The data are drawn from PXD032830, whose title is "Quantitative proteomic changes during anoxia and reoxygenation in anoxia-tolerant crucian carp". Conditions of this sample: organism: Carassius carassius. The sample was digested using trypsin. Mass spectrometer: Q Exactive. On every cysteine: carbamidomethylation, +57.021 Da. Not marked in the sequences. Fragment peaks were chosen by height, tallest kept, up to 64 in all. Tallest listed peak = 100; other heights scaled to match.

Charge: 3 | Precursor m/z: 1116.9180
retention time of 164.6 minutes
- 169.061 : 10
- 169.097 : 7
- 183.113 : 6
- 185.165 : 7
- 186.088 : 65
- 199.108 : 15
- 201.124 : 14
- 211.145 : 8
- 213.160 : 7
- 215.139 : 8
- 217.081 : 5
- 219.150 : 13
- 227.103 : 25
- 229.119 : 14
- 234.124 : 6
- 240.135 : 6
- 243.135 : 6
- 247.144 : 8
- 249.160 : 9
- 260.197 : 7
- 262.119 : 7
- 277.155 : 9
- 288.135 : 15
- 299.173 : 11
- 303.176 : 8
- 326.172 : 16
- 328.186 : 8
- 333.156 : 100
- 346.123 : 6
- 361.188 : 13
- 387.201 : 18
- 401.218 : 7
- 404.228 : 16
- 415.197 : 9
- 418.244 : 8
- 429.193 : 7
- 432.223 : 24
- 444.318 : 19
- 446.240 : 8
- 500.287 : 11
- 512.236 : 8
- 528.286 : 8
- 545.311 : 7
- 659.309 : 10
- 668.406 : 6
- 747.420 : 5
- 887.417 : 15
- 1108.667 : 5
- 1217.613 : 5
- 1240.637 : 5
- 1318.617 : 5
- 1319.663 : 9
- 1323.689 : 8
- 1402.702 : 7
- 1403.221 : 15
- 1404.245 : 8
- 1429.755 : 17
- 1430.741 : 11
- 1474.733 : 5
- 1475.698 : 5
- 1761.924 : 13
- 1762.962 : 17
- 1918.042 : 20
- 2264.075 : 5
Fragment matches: 260.197 y2 +IK, 444.318 y4 +AL, 1761.924 y15, 1918.042 y17 +GV, 1402.702 y25++, 186.088 b2 +AN, 333.156 b3 +F, 432.223 b4 +V, 545.311 b5 +L, 169.061 b2-NH3, 415.197 b4-NH3, 528.286 b5-NH3, 404.228 a4, 326.172 int(PEV), 361.188 int(NFV), 512.236 int(PEVGE)
Top candidate: ANFVLPEVGEFLDGVTFVELQREEADALIK
Assignment confidence: strong, 90%
Mods: none; Molecular formula: C153H238N36O48; Calculated monoisotopic mass: 3347.7289 Da; Mass error: +1.0 ppm; Intensity explained: 43%; Bonds covered: 8 of 29; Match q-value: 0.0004; Precursor neutral mass: 3347.732 Da; Residues the ladder does not order: A1-N2, P6-D13, G14-V15, T16-D26, A27-L28, I29-K30